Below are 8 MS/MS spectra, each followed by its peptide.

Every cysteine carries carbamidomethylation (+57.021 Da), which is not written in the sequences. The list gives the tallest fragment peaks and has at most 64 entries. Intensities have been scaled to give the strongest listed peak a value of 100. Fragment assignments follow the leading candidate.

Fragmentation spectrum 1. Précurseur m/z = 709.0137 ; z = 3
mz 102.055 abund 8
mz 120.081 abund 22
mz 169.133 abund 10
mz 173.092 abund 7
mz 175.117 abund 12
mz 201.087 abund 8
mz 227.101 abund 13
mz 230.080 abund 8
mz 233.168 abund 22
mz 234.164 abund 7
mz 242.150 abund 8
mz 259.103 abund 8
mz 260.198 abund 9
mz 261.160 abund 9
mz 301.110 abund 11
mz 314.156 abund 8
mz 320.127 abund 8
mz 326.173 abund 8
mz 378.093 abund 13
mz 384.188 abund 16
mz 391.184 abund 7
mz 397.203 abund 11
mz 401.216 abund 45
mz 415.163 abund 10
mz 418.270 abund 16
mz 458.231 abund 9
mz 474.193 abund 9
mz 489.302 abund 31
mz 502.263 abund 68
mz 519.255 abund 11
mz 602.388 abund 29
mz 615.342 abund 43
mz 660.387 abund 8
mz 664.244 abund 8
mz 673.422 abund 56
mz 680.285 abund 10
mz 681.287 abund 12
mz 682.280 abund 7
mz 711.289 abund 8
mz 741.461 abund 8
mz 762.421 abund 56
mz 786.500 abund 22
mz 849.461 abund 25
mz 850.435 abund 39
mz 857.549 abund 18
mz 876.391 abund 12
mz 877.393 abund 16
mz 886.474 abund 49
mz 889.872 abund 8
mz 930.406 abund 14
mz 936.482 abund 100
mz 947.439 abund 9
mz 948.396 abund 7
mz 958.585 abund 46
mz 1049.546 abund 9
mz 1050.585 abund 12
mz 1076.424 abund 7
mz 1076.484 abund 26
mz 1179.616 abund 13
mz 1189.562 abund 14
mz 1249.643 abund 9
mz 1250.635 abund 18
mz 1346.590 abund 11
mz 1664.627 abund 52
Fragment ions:
102.055,E immonium
120.081,F immonium
173.092,int(AE-28)
175.117,y1
201.087,int(AE)
227.101,int(PE)
233.168,a2
261.160,b2
320.127,int(FGD)
384.188,y3-17
401.216,y3
502.263,y4
615.342,y5
762.421,y6
849.461,y7
876.391,b8
936.482,y8
947.439,b9
1049.546,y9
1076.484,b10
1189.562,b11
1249.643,y11
Peptide call: LFGDSCPVAELSSFLTPER (confidence 0.99)
Matched intensity: 45%; Neutral mass: 2124.019 Da; Residues the ladder does not order: L1-F2, G3-V8, P17-E18

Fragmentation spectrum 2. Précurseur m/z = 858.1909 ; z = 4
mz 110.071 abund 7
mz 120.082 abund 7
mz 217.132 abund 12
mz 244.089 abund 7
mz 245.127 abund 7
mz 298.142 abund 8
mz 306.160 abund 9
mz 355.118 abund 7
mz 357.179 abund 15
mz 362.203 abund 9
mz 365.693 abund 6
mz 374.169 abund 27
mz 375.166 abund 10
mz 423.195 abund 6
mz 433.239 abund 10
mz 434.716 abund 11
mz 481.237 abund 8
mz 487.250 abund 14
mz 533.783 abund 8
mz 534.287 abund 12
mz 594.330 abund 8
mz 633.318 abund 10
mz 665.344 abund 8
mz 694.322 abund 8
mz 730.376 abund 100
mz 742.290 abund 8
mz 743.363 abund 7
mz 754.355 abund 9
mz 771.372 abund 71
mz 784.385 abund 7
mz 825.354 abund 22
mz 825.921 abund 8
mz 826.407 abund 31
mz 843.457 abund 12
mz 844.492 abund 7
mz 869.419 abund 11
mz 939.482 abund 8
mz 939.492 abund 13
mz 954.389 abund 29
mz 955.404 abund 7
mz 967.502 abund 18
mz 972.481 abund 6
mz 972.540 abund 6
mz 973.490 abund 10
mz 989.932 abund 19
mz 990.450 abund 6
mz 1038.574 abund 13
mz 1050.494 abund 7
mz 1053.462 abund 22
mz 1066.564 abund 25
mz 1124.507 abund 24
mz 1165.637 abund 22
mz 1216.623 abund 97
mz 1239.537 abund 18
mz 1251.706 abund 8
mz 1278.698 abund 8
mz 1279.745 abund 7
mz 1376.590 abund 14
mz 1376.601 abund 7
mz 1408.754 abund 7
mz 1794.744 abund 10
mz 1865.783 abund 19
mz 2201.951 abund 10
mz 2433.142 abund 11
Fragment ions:
120.082,F immonium
217.132,int(PF-28)
245.127,int(PF)
298.142,int(PAE)
357.179,y7-17(2+)
362.203,y3
365.693,y7(2+)
374.169,int(PFE)
433.239,y4
434.716,b8(2+)
533.783,b10(2+)
633.318,y6
730.376,y7
754.355,b7-17
771.372,b7
825.921,b15(2+)
843.457,y8
939.482,b17-17(2+)
967.502,b9
972.481,y9
1038.574,a10
1066.564,b10
1165.637,b11
1216.623,y11
1278.698,b12
Peptide call: SAIRDNNPVVVLENELMYGVPFELPAEAQSK (confidence 0.90)
Matched intensity: 54%; Neutral mass: 3428.734 Da; Residues the ladder does not order: S1-N7, E13-E15, L16-V20, P21-F22, A26-E27, Q29-K31

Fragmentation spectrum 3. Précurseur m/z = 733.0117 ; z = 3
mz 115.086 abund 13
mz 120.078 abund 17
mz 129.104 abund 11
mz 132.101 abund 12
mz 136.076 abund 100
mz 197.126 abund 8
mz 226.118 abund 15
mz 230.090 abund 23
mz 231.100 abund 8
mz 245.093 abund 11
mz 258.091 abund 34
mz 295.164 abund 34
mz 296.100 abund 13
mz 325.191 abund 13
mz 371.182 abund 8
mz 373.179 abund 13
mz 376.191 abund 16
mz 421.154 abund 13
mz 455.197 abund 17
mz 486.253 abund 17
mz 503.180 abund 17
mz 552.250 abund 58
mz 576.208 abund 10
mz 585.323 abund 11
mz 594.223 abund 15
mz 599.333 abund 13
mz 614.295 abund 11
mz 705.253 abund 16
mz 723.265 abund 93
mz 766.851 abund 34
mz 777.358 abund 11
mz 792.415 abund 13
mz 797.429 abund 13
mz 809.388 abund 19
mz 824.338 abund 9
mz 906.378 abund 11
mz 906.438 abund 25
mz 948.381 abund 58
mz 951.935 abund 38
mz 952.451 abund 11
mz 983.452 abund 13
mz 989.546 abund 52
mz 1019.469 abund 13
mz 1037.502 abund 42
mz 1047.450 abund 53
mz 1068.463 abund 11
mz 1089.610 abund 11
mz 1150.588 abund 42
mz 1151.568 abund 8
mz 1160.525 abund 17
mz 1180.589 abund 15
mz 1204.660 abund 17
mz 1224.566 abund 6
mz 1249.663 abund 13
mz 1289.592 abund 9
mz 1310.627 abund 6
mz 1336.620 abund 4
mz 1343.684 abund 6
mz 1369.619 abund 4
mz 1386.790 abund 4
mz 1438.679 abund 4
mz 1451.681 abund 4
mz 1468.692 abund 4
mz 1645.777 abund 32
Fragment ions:
132.101,y1
136.076,Y immonium
226.118,int(PQ)
258.091,int(PC)
295.164,y2
421.154,int(PCY)
455.197,y3
503.180,int(PM[Oxidation]EE)
552.250,y4
576.208,b5-18
594.223,b5
705.253,b6-18
723.265,b6
766.851,b13(2+)
948.381,b8
951.935,b16(2+)
983.452,b9-64
1037.502,y8
1047.450,b9
1150.588,y9
1160.525,b10
1249.663,y10
1289.592,b11
1468.692,b13-64
1645.777,b14
Peptide call: YGPM[Oxidation]EEPQVIEKDLPCYL (confidence 0.99)
Matched intensity: 62%; Neutral mass: 2196.013 Da; Residues the ladder does not order: Y1-E5, P7-Q8, K12-D13

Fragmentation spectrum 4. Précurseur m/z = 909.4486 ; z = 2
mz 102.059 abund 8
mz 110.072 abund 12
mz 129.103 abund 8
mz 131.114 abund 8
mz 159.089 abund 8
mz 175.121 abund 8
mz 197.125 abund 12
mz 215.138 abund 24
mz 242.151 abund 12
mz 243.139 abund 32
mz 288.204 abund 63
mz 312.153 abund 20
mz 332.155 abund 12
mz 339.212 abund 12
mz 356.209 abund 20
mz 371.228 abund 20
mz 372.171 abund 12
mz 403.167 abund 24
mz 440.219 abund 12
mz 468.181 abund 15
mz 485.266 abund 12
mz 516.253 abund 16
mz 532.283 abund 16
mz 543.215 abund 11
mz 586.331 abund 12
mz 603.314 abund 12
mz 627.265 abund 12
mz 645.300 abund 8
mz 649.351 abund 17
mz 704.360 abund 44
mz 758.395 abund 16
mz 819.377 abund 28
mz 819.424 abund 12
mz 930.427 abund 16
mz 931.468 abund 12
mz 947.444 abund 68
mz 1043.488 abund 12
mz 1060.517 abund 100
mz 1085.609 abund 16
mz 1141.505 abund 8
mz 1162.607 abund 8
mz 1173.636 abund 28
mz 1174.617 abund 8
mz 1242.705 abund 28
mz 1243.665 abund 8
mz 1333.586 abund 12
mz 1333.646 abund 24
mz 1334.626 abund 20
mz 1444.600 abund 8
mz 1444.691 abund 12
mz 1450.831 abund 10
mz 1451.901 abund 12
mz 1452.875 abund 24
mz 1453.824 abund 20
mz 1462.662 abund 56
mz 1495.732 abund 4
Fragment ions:
175.121,y1
215.138,a2
242.151,int(LQ)
243.139,b2
288.204,y2
403.167,int(IEC)
485.266,b4
516.253,int(LIEC)
532.283,y4
603.314,y5
645.300,b5
704.360,y6
819.377,y7
930.427,y8-17
947.444,y8
1043.488,y9-17
1060.517,y9
1333.646,y11
1444.691,y12-18
1462.662,y12
Peptide call: ELIECILQDTAEDLR (confidence 0.99)
Matched intensity: 55%; Neutral mass: 1816.883 Da; Residues the ladder does not order: E1-L2, E12-D13

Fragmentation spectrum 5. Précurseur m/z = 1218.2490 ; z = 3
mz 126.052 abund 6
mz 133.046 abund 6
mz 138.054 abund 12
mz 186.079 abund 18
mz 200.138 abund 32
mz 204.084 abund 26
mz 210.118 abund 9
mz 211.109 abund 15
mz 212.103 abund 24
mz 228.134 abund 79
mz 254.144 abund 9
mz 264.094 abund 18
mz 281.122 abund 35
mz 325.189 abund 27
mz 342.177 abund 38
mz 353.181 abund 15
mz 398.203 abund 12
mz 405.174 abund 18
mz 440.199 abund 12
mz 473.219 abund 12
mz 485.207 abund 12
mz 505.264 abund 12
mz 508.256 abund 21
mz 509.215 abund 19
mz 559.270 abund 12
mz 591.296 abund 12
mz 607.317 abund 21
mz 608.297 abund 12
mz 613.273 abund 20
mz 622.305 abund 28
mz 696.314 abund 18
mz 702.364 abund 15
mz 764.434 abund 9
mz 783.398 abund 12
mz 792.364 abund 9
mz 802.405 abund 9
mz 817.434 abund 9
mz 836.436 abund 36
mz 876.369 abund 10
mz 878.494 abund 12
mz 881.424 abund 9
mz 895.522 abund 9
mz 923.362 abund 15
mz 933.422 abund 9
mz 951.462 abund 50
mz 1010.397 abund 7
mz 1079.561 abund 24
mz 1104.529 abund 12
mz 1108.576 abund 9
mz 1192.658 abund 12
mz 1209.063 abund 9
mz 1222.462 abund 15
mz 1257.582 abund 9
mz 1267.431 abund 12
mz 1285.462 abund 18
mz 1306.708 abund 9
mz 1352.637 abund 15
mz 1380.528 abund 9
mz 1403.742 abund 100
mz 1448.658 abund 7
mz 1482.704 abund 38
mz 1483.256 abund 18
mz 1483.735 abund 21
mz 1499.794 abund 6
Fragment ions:
200.138,a2
211.109,b2-17
212.103,int(NP)
228.134,b2
325.189,int(LNP)
342.177,b3
398.203,int(NPSV)
508.256,b5-18
509.215,y4
607.317,b6-18
608.297,b6-17
613.273,int(PNLCQ)
622.305,y5
702.364,y12(2+)
836.436,b8
951.462,y8
1079.561,y9
1104.529,y28(3+)
1192.658,y10
1306.708,y11
1352.637,y22(2+)
1403.742,y12
1499.794,y13-18
Peptide call: NLNPSVPNLCQM[Oxidation]YCSDLLNPNLKDTIICAMK (confidence 0.90)
Matched intensity: 54%; Neutral mass: 3651.725 Da; Residues the ladder does not order: N1-L2, P4-N8, C10-N19, D24-I26, C28-K31

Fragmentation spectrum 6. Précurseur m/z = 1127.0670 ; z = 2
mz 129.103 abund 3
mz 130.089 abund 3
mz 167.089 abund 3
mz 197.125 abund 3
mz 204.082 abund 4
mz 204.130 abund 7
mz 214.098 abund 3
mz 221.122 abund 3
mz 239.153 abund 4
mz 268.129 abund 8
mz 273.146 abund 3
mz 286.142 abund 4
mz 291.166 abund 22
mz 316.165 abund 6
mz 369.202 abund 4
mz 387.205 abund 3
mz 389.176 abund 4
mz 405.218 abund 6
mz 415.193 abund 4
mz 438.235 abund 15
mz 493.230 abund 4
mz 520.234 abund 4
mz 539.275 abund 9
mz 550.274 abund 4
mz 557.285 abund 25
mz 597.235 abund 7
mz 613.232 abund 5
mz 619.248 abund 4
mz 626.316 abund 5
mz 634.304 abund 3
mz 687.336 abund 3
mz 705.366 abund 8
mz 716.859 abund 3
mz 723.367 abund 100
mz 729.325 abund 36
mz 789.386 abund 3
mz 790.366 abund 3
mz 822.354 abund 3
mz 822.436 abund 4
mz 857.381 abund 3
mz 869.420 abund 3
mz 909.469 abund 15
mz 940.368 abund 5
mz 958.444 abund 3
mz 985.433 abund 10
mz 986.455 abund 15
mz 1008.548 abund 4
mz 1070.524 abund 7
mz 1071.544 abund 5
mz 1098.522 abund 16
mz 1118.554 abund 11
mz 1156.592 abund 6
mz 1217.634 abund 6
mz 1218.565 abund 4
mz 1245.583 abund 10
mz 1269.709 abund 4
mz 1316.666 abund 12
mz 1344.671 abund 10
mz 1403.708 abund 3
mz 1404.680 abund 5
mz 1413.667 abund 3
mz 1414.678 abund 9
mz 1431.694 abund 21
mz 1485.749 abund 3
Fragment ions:
129.103,y1-18
130.089,y1-17
204.130,y2
239.153,b2-17
268.129,int(PST-18)
286.142,int(PST)
291.166,y3
438.235,y4
539.275,y5
557.285,b4
626.316,y6
705.366,y7-18
723.367,y7
729.325,b6
822.436,y8
857.381,b7
909.469,y9
985.433,b8
1008.548,y10
1098.522,b9
1118.554,parent-17(2+)
1245.583,b10
1316.666,a11
1344.671,b11
1403.708,a12
1413.667,b12-18
1414.678,b12-17
1431.694,b12
Peptide call: VRWDGDQQLFVSVPSTFSGK (confidence 0.99)
Matched intensity: 71%; Neutral mass: 2252.119 Da; Residues the ladder does not order: V1-D4, G5-D6, G19-K20

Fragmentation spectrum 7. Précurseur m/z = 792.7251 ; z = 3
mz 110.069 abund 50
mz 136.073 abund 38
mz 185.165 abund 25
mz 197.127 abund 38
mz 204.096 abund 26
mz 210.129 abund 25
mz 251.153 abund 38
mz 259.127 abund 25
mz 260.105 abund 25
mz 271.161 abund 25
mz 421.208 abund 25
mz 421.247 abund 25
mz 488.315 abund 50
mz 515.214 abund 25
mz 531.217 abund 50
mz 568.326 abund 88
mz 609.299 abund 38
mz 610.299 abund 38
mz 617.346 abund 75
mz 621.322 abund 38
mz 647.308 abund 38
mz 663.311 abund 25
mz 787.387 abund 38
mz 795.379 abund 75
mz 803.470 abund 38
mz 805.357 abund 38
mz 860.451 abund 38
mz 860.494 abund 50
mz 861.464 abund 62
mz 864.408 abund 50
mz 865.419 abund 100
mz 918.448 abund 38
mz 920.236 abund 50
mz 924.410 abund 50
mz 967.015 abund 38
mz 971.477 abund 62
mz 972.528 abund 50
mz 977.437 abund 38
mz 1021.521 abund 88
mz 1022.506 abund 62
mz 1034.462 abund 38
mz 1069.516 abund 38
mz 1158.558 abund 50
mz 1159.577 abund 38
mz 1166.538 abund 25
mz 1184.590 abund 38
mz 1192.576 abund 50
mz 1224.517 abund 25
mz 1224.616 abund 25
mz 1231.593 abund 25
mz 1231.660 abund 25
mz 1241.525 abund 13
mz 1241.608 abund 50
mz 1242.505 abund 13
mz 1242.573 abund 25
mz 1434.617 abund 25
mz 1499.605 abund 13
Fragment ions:
110.069,H immonium
136.073,Y immonium
185.165,a2
421.247,b4
488.315,y4
568.326,b5
617.346,y5
803.470,y7
860.494,y8
1021.521,b10
1184.590,b11
1192.576,y11
1241.608,b12
Peptide call: VLAHFPPGDSYGM[Oxidation]QGSVEEVLK (confidence 0.90)
Matched intensity: 29%; Neutral mass: 2375.153 Da; Residues the ladder does not order: V1-H4, P6-S10, M13-Q14, S16-V17, E19-K22

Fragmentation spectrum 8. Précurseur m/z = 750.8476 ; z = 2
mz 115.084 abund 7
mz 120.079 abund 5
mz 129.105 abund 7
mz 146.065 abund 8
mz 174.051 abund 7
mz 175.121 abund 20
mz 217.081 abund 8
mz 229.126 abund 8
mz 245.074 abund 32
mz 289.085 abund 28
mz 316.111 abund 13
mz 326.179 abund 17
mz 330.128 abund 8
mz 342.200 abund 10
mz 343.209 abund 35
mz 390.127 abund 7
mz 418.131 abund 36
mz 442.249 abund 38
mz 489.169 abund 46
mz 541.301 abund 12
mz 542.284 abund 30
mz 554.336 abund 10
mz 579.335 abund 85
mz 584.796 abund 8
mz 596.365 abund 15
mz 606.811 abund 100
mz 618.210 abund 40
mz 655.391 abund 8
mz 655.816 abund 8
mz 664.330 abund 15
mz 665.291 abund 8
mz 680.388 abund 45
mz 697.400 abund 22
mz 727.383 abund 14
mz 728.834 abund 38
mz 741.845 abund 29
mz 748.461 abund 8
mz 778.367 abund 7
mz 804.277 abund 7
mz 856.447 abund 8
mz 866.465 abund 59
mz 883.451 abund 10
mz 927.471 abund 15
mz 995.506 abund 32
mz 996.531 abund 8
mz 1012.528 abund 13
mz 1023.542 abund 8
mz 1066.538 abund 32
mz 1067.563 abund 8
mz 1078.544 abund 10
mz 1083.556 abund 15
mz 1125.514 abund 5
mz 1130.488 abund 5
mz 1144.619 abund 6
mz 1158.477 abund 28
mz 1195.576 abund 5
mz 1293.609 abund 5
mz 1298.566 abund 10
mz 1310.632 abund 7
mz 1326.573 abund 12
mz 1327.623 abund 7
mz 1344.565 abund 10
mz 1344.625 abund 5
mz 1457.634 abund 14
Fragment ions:
146.065,a1
175.121,y1
229.126,y2-17
289.085,b2
316.111,int(DEA)
326.179,y3-17
330.128,int(EAE)
343.209,y3
390.127,a3
418.131,b3
442.249,y7(2+)
489.169,b4
542.284,y9(2+)
579.335,y5-17
596.365,y5
606.811,y10(2+)
618.210,b5
655.816,y11-17(2+)
664.330,y11(2+)
680.388,y6-17
697.400,y6
741.845,parent-18(2+)
804.277,b6
866.465,y7-17
995.506,y8-17
1012.528,y8
1066.538,y9-17
1083.556,y9
1130.488,a9
1158.477,b9
1195.576,y10-17
1310.632,y11-17
1326.573,b11
1327.623,y11
Peptide call: [Acetyl]-MDEAEWTPRPAR (confidence 0.99)
Matched intensity: 74%; Neutral mass: 1499.681 Da; Residues the ladder does not order: P8-R9, P10-A11

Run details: The biological source of the sample is Sus scrofa domesticus. Sample details: material: spermatozoa. Protein cleavage by trypsin. The instrument in this experiment was TripleTOF 5600.